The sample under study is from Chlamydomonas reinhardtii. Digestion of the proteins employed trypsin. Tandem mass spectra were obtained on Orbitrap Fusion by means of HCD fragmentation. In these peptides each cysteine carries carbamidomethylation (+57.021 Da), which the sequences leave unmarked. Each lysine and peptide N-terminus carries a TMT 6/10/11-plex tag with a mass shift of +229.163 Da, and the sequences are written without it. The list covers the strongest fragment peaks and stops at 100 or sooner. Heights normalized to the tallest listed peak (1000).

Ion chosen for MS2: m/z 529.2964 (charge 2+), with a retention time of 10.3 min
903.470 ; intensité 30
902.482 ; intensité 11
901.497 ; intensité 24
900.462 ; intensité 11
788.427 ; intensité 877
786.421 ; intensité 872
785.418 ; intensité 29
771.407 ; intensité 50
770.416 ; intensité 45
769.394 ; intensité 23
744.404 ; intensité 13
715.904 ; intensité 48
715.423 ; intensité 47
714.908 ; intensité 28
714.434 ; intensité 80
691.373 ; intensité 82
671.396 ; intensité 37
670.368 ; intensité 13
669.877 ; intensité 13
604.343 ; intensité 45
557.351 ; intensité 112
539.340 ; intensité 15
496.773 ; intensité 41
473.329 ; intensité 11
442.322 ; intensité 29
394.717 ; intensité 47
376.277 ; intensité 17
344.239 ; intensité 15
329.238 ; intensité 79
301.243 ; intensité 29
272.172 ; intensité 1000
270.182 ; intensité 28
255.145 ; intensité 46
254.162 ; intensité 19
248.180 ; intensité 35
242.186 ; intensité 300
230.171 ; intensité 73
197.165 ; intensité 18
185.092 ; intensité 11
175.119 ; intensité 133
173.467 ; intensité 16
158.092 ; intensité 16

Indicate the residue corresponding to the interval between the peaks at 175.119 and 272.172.
With a residue mass of 97.053, proline (P) matches the gap of 97.053.

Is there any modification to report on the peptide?
No modifications to list.

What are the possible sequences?
VLDNDPR
Reliability: probable, 95%
Alternative assignments: none in contention

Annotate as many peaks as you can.
158.09 is y1-NH3, 175.12 is y1, 230.17 is tag ion, 254.16 is y2-H2O, 255.15 is y2-NH3, 272.17 is y2, 301.24 is a1, 329.24 is b1, 442.32 is b2, 539.34 is b3-H2O, 557.35 is b3, 671.40 is b4, 769.39 is b5-NH3, 786.42 is b5